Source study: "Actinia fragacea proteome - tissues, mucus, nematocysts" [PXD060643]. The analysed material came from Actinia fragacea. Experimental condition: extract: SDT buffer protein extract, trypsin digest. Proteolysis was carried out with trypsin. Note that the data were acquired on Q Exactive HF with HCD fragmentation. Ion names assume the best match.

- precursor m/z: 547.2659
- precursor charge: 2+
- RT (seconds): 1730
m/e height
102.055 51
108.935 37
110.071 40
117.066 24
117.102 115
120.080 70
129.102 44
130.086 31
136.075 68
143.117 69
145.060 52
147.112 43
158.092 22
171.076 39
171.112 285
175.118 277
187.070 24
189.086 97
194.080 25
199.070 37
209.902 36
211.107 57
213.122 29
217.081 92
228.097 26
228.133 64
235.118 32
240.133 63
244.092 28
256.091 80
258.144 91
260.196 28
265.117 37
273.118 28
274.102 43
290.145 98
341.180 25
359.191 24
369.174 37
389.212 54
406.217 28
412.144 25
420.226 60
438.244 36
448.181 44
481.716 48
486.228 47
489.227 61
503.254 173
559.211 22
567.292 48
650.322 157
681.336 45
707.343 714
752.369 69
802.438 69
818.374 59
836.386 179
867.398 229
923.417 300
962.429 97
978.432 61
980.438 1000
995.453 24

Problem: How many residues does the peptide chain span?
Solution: 10 residues.

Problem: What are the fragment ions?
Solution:
m/z 102.055: Imm-E
m/z 117.066: internal GS-CO
m/z 120.080: Imm-F
m/z 143.117: a2
m/z 145.060: internal GS
m/z 158.092: y1-NH3
m/z 171.112: b2
m/z 175.118: y1
m/z 187.070: internal EG
m/z 189.086: internal SE-CO
m/z 199.070: internal SE-H2O
m/z 217.081: internal SE
m/z 240.133: b3-H2O
m/z 256.091: internal GSE-H2O
m/z 258.144: b3
m/z 273.118: y2-NH3
m/z 274.102: internal GSE
m/z 290.145: y2
m/z 369.174: b4-H2O
m/z 389.212: y3
m/z 448.181: internal EGFN
m/z 481.716: y9-H2O++
m/z 486.228: y4-NH3
m/z 503.254: y4
m/z 650.322: y5
m/z 707.343: y6
m/z 818.374: y7-H2O
m/z 836.386: y7
m/z 923.417: y8
m/z 962.429: y9-H2O
m/z 980.438: y9

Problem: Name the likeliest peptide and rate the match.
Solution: IGSEGFNVDR, 0.99